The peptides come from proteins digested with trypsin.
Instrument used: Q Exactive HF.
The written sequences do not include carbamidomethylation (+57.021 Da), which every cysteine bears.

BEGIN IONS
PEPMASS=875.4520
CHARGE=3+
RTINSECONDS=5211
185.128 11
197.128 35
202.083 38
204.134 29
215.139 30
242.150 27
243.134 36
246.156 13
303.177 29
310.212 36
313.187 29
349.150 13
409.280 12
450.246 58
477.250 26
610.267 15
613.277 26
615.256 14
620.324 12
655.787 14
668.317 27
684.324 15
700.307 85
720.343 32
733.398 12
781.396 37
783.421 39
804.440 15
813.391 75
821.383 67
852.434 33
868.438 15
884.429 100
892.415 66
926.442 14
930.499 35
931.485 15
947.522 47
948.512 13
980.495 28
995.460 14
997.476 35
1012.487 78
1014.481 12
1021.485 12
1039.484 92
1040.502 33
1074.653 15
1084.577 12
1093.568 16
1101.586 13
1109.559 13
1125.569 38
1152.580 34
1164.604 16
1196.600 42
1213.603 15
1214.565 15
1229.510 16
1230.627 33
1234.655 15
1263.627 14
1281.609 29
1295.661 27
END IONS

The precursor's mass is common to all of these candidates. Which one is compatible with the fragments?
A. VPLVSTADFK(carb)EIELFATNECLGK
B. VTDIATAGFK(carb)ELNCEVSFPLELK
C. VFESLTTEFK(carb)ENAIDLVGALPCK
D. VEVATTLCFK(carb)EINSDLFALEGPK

Option A, VPLVSTADFK(carb)EIELFATNECLGK.

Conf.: probable
Fragment ions:
204.134,y2
477.250,y4
720.343,y6
821.383,y7
892.415,y8
1039.484,y9
1152.580,y10
1281.609,y11
1014.481,y17^2
197.128,b2
310.212,b3
409.280,b4
783.421,b8
930.499,b9
1101.586,b10
1230.627,b11
1021.485,y9-18
1084.577,b10-17
1213.603,b11-17